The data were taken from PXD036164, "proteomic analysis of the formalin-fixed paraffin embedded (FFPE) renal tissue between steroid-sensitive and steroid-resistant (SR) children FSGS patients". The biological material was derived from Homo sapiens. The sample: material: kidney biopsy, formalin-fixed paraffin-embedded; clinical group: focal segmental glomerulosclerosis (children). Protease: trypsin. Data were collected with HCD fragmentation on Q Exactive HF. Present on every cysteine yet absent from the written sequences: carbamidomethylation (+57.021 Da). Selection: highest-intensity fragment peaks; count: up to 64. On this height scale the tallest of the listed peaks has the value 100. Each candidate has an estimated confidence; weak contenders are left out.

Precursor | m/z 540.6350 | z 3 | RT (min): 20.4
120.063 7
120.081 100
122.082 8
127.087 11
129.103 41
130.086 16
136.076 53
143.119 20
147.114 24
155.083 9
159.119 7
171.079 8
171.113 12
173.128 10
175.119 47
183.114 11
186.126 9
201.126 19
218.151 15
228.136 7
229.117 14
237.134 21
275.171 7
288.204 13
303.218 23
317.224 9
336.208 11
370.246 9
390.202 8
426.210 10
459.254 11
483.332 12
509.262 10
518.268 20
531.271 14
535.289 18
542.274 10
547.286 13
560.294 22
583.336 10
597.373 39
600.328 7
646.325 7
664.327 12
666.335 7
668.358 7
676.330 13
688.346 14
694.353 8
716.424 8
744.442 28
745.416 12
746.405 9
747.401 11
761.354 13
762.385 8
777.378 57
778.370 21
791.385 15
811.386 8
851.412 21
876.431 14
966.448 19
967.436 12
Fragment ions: -
ID: unidentified
Measured neutral mass: 1618.883 Da